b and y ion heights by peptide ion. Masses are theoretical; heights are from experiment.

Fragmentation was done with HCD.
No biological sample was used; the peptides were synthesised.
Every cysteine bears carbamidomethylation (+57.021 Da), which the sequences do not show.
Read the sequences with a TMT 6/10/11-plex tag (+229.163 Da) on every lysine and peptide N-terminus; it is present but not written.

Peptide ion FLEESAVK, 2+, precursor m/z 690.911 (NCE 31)
peak_mz:376.276, h:99, label:y1
peak_mz:377.239, h:100, label:b1
peak_mz:475.344, h:40, label:y2
peak_mz:490.323, h:59, label:b2
peak_mz:546.381, h:30, label:y3
peak_mz:619.365, h:70, label:b3
peak_mz:633.413, h:75, label:y4
peak_mz:748.408, h:59, label:b4
peak_mz:762.456, h:58, label:y5
peak_mz:835.440, h:23, label:b5
peak_mz:891.498, h:48, label:y6
peak_mz:906.477, h:38, label:b6
peak_mz:1004.583, h:59, label:y7
peak_mz:1005.545, h:49, label:b7

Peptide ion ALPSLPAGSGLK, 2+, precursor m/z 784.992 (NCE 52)
peak_mz:301.207, h:100, label:b1
peak_mz:376.276, h:12, label:y1
peak_mz:414.291, h:28, label:b2
peak_mz:489.360, h:2, label:y2
peak_mz:511.344, h:2, label:b3
peak_mz:546.381, h:3, label:y3
peak_mz:598.376, h:5, label:b4
peak_mz:633.413, h:2, label:y4
peak_mz:690.435, h:2, label:y5
peak_mz:761.472, h:2, label:y6
peak_mz:858.525, h:2, label:y7

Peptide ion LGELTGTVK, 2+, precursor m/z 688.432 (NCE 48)
peak_mz:343.254, h:48, label:b1
peak_mz:376.276, h:72, label:y1
peak_mz:400.276, h:43, label:b2
peak_mz:475.344, h:23, label:y2
peak_mz:529.318, h:100, label:b3
peak_mz:576.392, h:9, label:y3
peak_mz:633.413, h:16, label:y4
peak_mz:642.402, h:21, label:b4
peak_mz:734.461, h:14, label:y5
peak_mz:743.450, h:11, label:b5
peak_mz:800.472, h:11, label:b6
peak_mz:847.545, h:4, label:y6
peak_mz:901.519, h:6, label:b7
peak_mz:976.588, h:2, label:y7
peak_mz:1033.609, h:4, label:y8

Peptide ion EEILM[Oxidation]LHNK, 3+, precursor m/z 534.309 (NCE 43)
peak_mz:314.192, h:33, label:y3²⁺
peak_mz:359.213, h:14, label:b1
peak_mz:370.734, h:3, label:y4²⁺
peak_mz:376.276, h:41, label:y1
peak_mz:488.255, h:79, label:b2
peak_mz:490.319, h:100, label:y2
peak_mz:601.339, h:87, label:b3
peak_mz:627.378, h:27, label:y3
peak_mz:714.424, h:61, label:b4
peak_mz:740.462, h:6, label:y4
peak_mz:861.459, h:8, label:b5
peak_mz:974.543, h:2, label:b6

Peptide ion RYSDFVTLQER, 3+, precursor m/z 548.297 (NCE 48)
peak_mz:175.119, h:53, label:y1
peak_mz:193.639, h:13, label:b1²⁺
peak_mz:304.162, h:8, label:y2
peak_mz:318.687, h:10, label:b3²⁺
peak_mz:376.200, h:100, label:b4²⁺
peak_mz:386.271, h:9, label:b1
peak_mz:432.220, h:11, label:y3
peak_mz:449.735, h:15, label:b5²⁺
peak_mz:499.269, h:9, label:b6²⁺
peak_mz:545.304, h:12, label:y4
peak_mz:549.335, h:2, label:b2
peak_mz:549.793, h:2, label:b7²⁺
peak_mz:636.367, h:3, label:b3
peak_mz:646.352, h:21, label:y5
peak_mz:745.420, h:4, label:y6
peak_mz:751.394, h:22, label:b4
peak_mz:892.489, h:4, label:y7
peak_mz:898.462, h:5, label:b5
peak_mz:997.530, h:2, label:b6

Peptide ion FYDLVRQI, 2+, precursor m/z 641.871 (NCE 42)
peak_mz:132.102, h:3, label:y1
peak_mz:377.239, h:22, label:b1
peak_mz:416.262, h:5, label:y3
peak_mz:512.295, h:16, label:b6²⁺
peak_mz:515.330, h:22, label:y4
peak_mz:540.302, h:8, label:b2
peak_mz:628.414, h:38, label:y5
peak_mz:655.329, h:100, label:b3
peak_mz:743.441, h:5, label:y6
peak_mz:768.413, h:41, label:b4
peak_mz:867.481, h:16, label:b5
peak_mz:906.504, h:8, label:y7

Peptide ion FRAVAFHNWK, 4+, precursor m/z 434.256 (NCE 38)
peak_mz:267.173, h:9, label:b2²⁺
peak_mz:281.681, h:2, label:y2²⁺
peak_mz:302.692, h:3, label:b3²⁺
peak_mz:352.226, h:8, label:b4²⁺
peak_mz:353.541, h:3, label:b7³⁺
peak_mz:376.276, h:100, label:y1
peak_mz:377.239, h:2, label:b1
peak_mz:387.745, h:46, label:b5²⁺
peak_mz:391.556, h:8, label:b8³⁺
peak_mz:407.232, h:5, label:y4²⁺
peak_mz:461.279, h:89, label:b6²⁺
peak_mz:529.808, h:23, label:b7²⁺
peak_mz:533.340, h:2, label:b2
peak_mz:562.355, h:39, label:y2
peak_mz:586.830, h:9, label:b8²⁺
peak_mz:676.398, h:15, label:y3
peak_mz:679.870, h:1, label:b9²⁺
peak_mz:703.445, h:2, label:b4
peak_mz:774.482, h:16, label:b5
peak_mz:921.551, h:12, label:b6